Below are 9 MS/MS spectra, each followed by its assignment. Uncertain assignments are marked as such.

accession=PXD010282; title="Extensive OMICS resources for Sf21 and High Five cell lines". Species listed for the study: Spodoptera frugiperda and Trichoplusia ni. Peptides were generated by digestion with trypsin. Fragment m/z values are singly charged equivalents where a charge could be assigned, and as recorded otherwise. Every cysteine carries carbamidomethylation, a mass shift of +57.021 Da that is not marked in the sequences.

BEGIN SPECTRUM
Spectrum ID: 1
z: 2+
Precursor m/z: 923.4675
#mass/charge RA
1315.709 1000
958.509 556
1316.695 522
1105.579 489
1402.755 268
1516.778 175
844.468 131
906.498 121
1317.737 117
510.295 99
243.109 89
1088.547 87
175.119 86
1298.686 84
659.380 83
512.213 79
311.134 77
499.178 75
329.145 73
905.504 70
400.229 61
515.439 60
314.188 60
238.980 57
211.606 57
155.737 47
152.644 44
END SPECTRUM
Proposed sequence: EAQNSPLFNNAEINRK at M+1
Certainty: fairly high
Neutral mass: 1844.920 Da (M+1 peak)
Peak annotations:
m/z 243.109: int(QN)
m/z 311.134: b3-H2O+
m/z 329.145: b3+
m/z 400.229: y3-NH3+
m/z 512.213: b5-H2O+
m/z 659.380: y5+
m/z 844.468: y7+
m/z 958.509: y8+
m/z 1088.547: y9-NH3+
m/z 1105.579: y9+
m/z 1298.686: y11-NH3+
m/z 1315.709: y11+
m/z 1402.755: y12+
m/z 1516.778: y13+

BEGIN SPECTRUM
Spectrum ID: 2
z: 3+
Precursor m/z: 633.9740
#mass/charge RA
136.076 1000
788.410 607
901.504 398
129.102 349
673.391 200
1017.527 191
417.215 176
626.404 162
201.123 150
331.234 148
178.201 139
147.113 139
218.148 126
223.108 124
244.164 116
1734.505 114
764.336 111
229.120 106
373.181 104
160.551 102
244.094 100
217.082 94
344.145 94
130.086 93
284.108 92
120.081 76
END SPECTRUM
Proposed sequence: LM[Oxidation]GVSESYDLDENVLAK at M+1
Certainty: fairly high
Neutral mass: 1898.900 Da (M+1 peak)
Peak annotations:
m/z 129.102: y1-H2O+
m/z 130.086: y1-NH3+
m/z 136.076: imm Y
m/z 147.113: y1+
m/z 201.123: y2-NH3+
m/z 217.082: int(SE)
m/z 218.148: y2+
m/z 229.120: int(DL)
m/z 244.094: int(EN)
m/z 331.234: y3+
m/z 344.145: int(DLD)
m/z 417.215: b4+
m/z 673.391: y6+
m/z 788.410: y7+
m/z 901.504: y8+

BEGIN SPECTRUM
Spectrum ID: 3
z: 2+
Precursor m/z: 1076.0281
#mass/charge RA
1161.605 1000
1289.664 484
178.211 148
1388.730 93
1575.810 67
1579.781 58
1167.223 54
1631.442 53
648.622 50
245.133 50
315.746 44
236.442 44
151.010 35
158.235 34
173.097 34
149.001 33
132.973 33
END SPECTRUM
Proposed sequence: MLEMADAVQPVSCPSIFVR at M+1
Certainty: low
Neutral mass: 2150.042 Da (M+1 peak)
Peak annotations:
m/z 245.133: b2+
m/z 1161.605: y10+
m/z 1289.664: y11+
m/z 1388.730: y12+

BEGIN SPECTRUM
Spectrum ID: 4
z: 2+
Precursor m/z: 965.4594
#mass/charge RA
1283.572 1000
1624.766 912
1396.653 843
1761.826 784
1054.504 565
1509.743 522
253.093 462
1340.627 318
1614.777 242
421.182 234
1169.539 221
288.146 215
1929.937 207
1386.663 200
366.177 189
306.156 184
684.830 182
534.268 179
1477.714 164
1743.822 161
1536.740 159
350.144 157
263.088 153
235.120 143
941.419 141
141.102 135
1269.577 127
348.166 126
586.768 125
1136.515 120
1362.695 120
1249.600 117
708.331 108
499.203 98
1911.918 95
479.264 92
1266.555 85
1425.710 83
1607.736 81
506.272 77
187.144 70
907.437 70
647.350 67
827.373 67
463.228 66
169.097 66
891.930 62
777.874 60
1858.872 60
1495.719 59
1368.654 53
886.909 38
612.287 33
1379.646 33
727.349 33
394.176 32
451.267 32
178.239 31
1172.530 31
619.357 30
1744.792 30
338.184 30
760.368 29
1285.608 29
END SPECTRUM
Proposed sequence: unassigned
Neutral mass: 1928.904 Da

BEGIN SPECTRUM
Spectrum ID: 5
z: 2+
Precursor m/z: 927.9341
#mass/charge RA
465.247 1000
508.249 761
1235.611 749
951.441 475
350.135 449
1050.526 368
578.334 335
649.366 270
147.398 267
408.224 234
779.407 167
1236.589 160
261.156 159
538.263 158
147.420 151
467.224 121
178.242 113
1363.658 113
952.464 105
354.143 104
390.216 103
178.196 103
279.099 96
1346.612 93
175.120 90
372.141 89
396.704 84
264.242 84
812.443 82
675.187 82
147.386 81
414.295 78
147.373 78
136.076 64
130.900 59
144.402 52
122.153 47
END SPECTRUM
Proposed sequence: GDVGYQGQVGDTGIP[Oxidation]GYR
Certainty: low
Neutral mass: 1853.854 Da
Peak annotations:
m/z 136.076: imm Y
m/z 175.120: y1+
m/z 467.224: y9-H2O++
m/z 508.249: y4+
m/z 779.407: y7+
m/z 951.441: y9+
m/z 1050.526: y10+
m/z 1235.611: y12+
m/z 1346.612: y13-NH3+
m/z 1363.658: y13+

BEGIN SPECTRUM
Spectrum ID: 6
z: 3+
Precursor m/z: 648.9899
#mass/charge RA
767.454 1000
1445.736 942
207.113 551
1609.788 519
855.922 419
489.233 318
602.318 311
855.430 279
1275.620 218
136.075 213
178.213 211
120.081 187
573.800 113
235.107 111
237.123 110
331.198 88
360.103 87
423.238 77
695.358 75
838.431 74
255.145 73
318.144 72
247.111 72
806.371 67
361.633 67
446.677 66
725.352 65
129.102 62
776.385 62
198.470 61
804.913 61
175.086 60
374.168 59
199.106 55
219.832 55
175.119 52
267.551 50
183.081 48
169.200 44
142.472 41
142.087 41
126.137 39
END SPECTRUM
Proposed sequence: SFTYGLETYDPERIPR at M+1
Certainty: fairly high
Neutral mass: 1943.948 Da (M+1 peak)
Peak annotations:
m/z 120.081: imm F
m/z 136.075: imm Y
m/z 175.119: y1+
m/z 207.113: a2+
m/z 235.107: b2+
m/z 255.145: y2-NH3+
m/z 318.144: b3-H2O+
m/z 573.800: y9++
m/z 767.454: y6+
m/z 804.913: y13++
m/z 855.430: y14++
m/z 1275.620: y10+
m/z 1445.736: y12+

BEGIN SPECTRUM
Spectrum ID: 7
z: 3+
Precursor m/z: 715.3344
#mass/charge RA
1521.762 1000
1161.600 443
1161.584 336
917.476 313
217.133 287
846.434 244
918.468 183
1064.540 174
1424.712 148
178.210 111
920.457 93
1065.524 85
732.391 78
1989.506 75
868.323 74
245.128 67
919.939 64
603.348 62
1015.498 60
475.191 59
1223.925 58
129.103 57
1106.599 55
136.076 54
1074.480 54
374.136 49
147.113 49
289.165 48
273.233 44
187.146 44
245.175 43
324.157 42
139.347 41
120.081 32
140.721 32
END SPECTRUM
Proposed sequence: SSSSTESDSIPFANENAGTIK at M+2
Certainty: fairly high
Neutral mass: 2142.981 Da (M+2 peak)
Peak annotations:
m/z 120.081: imm F
m/z 129.103: y1-H2O+
m/z 147.113: y1+
m/z 603.348: y6+
m/z 732.391: y7+
m/z 846.434: y8+
m/z 868.323: b9+
m/z 917.476: y9+
m/z 1064.540: y10+
m/z 1161.584: y11+

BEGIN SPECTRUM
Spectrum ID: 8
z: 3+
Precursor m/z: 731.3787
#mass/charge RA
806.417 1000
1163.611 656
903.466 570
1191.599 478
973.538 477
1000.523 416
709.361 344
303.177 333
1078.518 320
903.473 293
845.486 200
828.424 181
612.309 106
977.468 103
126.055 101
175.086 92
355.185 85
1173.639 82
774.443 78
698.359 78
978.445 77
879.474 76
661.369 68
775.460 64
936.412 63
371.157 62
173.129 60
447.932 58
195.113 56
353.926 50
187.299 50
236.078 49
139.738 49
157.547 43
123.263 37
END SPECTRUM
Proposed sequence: YLDNSRLDTLPPPPPPDQR at M+1
Certainty: fairly high
Neutral mass: 2191.114 Da (M+1 peak)
Peak annotations:
m/z 195.113: int(PP)
m/z 303.177: y2+
m/z 355.185: y6++
m/z 612.309: y5+
m/z 709.361: y6+
m/z 806.417: y7+
m/z 903.466: y8+
m/z 977.468: b8+
m/z 1000.523: y9+
m/z 1078.518: b9+
m/z 1163.611: a10+
m/z 1191.599: b10+

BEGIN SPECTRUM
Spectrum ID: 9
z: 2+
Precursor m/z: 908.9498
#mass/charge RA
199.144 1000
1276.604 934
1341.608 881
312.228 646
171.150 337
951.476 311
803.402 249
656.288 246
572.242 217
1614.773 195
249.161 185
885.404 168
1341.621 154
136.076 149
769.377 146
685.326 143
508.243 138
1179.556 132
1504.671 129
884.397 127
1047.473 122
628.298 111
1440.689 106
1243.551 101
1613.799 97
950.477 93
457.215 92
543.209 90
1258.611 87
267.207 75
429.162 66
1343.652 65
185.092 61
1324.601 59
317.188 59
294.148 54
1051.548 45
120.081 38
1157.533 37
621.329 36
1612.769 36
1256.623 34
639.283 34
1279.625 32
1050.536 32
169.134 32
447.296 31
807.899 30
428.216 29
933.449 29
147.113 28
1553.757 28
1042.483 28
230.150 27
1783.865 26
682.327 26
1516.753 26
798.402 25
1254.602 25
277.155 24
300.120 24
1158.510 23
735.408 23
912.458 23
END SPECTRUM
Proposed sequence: VVLYPSDENLIDYM[Oxidation]K at M+2
Certainty: fairly high
Competing matches: VVLYPSDEN[Deamidated]LIDYM[Oxidation]K at M+1 (very low)
The 1 Da shift has two readings: isotope or deamidation.
Neutral mass: 1815.885 Da (M+2 peak)
Peak annotations, assuming the first:
m/z 136.076: imm Y
m/z 147.113: y1+
m/z 171.150: a2+
m/z 199.144: b2+
m/z 230.150: y2-CH4SO+
m/z 294.148: y2+
m/z 300.120: int(PSD)
m/z 312.228: b3+
m/z 429.162: int(PSDE)
m/z 457.215: y3+
m/z 508.243: y4-CH4SO+
m/z 543.209: int(PSDEN)
m/z 572.242: y4+
m/z 621.329: y5-CH4SO+
m/z 656.288: int(PSDENL)
m/z 685.326: y5+
m/z 798.402: y6+
m/z 912.458: y7+
m/z 1179.556: y10-CH4SO+
m/z 1243.551: y10+
m/z 1276.604: y11-CH4SO+